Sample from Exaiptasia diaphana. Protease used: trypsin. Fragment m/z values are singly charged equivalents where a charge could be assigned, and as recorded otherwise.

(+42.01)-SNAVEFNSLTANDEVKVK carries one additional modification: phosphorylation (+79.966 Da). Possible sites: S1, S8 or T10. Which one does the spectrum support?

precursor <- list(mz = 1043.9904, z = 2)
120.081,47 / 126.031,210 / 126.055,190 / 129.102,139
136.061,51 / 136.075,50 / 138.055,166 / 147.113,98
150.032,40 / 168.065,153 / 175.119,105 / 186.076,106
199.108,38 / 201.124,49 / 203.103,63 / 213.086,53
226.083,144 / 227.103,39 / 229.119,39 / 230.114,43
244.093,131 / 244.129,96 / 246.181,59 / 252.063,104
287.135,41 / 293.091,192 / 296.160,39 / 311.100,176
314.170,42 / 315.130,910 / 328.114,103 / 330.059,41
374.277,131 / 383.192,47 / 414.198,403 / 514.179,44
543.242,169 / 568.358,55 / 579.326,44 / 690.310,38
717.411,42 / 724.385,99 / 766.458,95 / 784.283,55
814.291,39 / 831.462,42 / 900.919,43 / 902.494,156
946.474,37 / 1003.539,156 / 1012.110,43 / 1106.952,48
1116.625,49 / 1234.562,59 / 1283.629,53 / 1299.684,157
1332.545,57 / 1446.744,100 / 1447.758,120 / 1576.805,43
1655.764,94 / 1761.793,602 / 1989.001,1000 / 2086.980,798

The site is S8, and the peptide is written (+42.01)-SNAVEFNS(+79.97)LTANDEVKVK. y9 at 1003.539 and y10 at 1116.625 can be matched with the modification on S8, but not with it on T10. On the basis of b3 at 315.130, b4 at 414.198 and b5 at 543.242, the site that fits is S8, not S1.

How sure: firm
Matched peaks:
b3 315.130
precursor 2086.980
b4 414.198
b5 543.242
y12-H3PO4 1299.684
y8 902.494
y9 1003.539
b2-H2O 226.083
y1-H2O 129.102
b2 244.093
y3 374.277
y13-H3PO4 isotope 1447.758
y13-H3PO4 1446.744
y1 147.113
y14-H2O 1655.764
y2 246.181
y11 1283.629
y10 1116.625
Imm-F 120.081
y6 717.411
y7 831.462
a3 287.135
b6 690.310